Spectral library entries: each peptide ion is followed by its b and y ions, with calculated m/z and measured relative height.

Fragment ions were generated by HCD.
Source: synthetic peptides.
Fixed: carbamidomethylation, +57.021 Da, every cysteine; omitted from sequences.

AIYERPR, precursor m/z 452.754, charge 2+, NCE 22
175.119	294	y1
185.128	684	b2
272.172	392	y2
348.192	217	b3
360.693	994	y5^2+
417.235	244	y6^2+
428.273	647	y3
477.234	142	b4
557.315	284	y4
633.336	513	b5
720.379	999	y5

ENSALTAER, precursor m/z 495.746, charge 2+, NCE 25
175.119	57	y1
244.093	114	b2
295.169	24	y5^2+
304.162	94	y2
330.687	4	y6^2+
331.125	53	b3
374.203	19	y7^2+
375.199	273	y3
402.162	31	b4
431.225	14	y8^2+
476.246	999	y4
515.246	12	b5
589.330	698	y5
616.294	3	b6
660.367	256	y6
747.400	388	y7
861.442	23	y8

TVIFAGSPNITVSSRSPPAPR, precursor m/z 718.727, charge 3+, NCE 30
175.119	50	y1
201.123	139	b2
314.207	32	b3
461.276	18	b4
537.314	40	y5
577.817	23	y11^2+
624.346	20	y6
739.907	353	y14^2+
783.423	145	y15^2+
811.934	966	y16^2+
847.453	787	y17^2+
887.462	26	b9
920.987	999	y18^2+
977.529	205	y19^2+

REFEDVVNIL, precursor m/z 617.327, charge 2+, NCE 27
132.102	25	y1
245.186	97	y2
286.151	4	b2
339.148	6	b5^2+
359.229	20	y3
388.682	62	b6^2+
433.219	6	b3
438.217	103	b7^2+
458.297	5	y4
495.238	49	b8^2+
551.780	87	b9^2+
562.262	21	b4
677.289	196	b5
776.357	594	b6
875.426	398	b7
989.469	999	b8
1102.553	62	b9

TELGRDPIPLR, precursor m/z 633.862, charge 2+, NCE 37
175.119	352	y1
231.098	180	b2
288.203	12	y2
336.669	5	b6^2+
344.182	16	b3
385.196	8	b7^2+
385.256	164	y3
401.203	5	b4
433.764	4	y7^2+
441.738	3	b8^2+
462.275	14	y8^2+
490.264	5	b9^2+
498.340	9	y4
518.817	143	y9^2+
557.304	70	b5
583.338	14	y10^2+
595.393	999	y5
672.331	575	b6
710.420	40	y6
769.384	25	b7
882.468	125	b8
979.521	10	b9
1092.605	38	b10

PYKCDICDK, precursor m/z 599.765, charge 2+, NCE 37
147.113	451	y1
261.123	256	b2
262.140	339	y2
422.170	890	y3
469.707	128	y7^2+
535.254	397	y4
551.239	134	y8^2+
650.281	343	y5
810.312	999	y6
938.407	633	y7
1101.470	297	y8

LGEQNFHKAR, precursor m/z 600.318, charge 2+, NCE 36
171.113	380	b2
175.119	999	y1
246.156	347	y2
374.251	536	y3
450.744	112	y7^2+
511.310	834	y4
515.265	123	y8^2+
543.776	405	y9^2+
658.378	631	y5
772.421	890	y6
900.480	528	y7
1086.544	258	y9

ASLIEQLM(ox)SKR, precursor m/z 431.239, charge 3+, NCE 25
159.076	149	b2
175.119	31	y1
269.144	7	y4^2+
272.160	54	b3
303.214	9	y2
325.686	16	y5^2+
385.245	11	b4
389.716	85	y6^2+
390.246	38	y3
454.237	557	y7^2+
510.779	999	y8^2+
514.287	3	b5
537.281	55	y4
559.300	7	b10^2+
567.321	644	y9^2+
610.837	375	y10^2+
642.346	2	b6
650.365	68	y5
778.424	80	y6
907.467	98	y7
1020.551	11	y8